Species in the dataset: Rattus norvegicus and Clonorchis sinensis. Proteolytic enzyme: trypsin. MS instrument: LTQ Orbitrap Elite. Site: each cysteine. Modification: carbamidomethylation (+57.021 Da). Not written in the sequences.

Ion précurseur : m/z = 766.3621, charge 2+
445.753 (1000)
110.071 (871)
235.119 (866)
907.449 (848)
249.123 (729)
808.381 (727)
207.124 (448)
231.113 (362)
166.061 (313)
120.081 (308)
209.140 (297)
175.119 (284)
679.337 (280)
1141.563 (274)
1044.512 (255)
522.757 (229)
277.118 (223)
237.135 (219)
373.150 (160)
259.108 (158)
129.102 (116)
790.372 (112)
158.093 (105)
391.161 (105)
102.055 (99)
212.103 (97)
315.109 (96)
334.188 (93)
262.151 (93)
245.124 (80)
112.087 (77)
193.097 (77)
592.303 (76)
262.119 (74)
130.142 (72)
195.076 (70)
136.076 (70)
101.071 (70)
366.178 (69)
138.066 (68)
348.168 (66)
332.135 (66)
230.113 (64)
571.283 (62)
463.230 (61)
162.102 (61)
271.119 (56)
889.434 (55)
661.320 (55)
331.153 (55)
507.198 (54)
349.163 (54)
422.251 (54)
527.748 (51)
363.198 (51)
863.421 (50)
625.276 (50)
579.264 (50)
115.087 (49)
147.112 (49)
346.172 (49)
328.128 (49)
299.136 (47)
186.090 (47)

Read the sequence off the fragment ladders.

Precursor at m/z 766.3621 and 2+, hence neutral mass 1530.710 Da.

The y ions, taken from the C-terminus, build up from water plus a proton (19.018):
y1 175.119: +156.101 = R
y2 262.151: +87.032 = S
y3 363.198: +101.047 = T
y5 592.303: +229.105 = a gap (could be Q + T, in either order)
y6 679.337: +87.034 = S
y7 808.381: +129.044 = E
y8 907.449: +99.068 = V
y9 1044.512: +137.063 = H
y10 1141.563: +97.051 = P
Step from the final y ion to the whole peptide (MH+): 390.15 = residues left unassigned

b series read N-terminus first; origin at a proton (1.007):
b2 277.118: +276.111 = a gap (could be E + F, in either order)
b3 391.161: +114.043 = N
b5 625.276: +234.115 = a gap (could be A + Y, or F + S, or H + P, in either order)

Partial sequence: {276.111}NPHVES{229.105}TSR.

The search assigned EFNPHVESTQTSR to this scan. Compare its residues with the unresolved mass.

EF accounts for the 276.111 gap (calc. 276.111).
TQ accounts for the 229.105 gap (calc. 229.106).
The peptide's calculated mass is 1530.706 Da.

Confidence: confident, 99%
Fragment annotation: y1+ (175.119); y2+ (262.151); y3+ (363.198); y5+ (592.303); y6+ (679.337); y7+ (808.381); y8+ (907.449); y9+ (1044.512); y9++ (522.757); y10+ (1141.563); y10++ (571.283); b2+ (277.118); b3+ (391.161); b5+ (625.276); y1-NH3+ (158.093); y2-NH3+ (245.124); y3-NH3+ (346.172); y6-H2O+ (661.320); y7-H2O+ (790.372); y8-H2O+ (889.434); b2-H2O+ (259.108); b3-H2O+ (373.150); a1+ (102.055); a2+ (249.123); int. PH-CO (207.124); int. HV-CO (209.140); int. NP (212.103); int. TQ (230.113); int. PH (235.119); int. HV (237.135); int. FN (262.119); int. PHV (334.188); int. HVE-H2O (348.168); int. NPH (349.163); int. HVE (366.178); int. PHVE (463.230); imm. Q (101.071); imm. H (110.071); imm. R-NH3 (112.087); imm. F (120.081)